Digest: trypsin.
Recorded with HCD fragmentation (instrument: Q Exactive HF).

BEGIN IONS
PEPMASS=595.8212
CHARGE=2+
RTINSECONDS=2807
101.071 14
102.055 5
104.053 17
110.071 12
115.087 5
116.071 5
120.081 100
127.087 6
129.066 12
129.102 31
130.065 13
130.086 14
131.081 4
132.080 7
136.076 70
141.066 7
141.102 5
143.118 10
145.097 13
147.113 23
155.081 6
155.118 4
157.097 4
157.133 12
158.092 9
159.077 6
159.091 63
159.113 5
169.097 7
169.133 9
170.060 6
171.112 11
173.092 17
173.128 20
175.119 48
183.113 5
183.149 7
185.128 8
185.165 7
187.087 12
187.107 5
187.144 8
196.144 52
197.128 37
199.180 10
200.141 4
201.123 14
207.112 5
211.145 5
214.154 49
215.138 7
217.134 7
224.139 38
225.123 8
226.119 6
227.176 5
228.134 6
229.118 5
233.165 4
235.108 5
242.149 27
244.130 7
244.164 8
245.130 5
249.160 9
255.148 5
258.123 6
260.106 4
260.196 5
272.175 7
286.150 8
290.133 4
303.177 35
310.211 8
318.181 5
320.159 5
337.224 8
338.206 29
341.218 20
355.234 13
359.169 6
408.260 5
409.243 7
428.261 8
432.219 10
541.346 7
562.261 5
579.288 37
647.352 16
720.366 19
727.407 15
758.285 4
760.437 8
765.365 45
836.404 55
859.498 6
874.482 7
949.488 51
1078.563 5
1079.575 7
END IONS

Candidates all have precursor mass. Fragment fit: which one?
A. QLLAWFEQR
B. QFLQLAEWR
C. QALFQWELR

A, peptide QLLAWFEQR. Matches (b and y ions) = 9 for A, 1 for B and 1 for C.

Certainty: 0.99
Fragment ions:
a1	101.07
imm E	102.06
imm F	120.08
internal LA-CO	157.13
y1-NH3	158.09
imm W	159.09
y1	175.12
internal LA	185.13
internal LL-CO	199.18
a2	214.15
b2-H2O	224.14
b2-NH3	225.12
internal LL	227.18
b2	242.15
internal AW	258.12
y2-NH3	286.15
y2	303.18
b3-H2O	337.22
b3-NH3	338.21
b3	355.23
b4-H2O	408.26
b4-NH3	409.24
y3	432.22
y4-NH3	562.26
y4	579.29
y5	765.37
y6	836.40
y7	949.49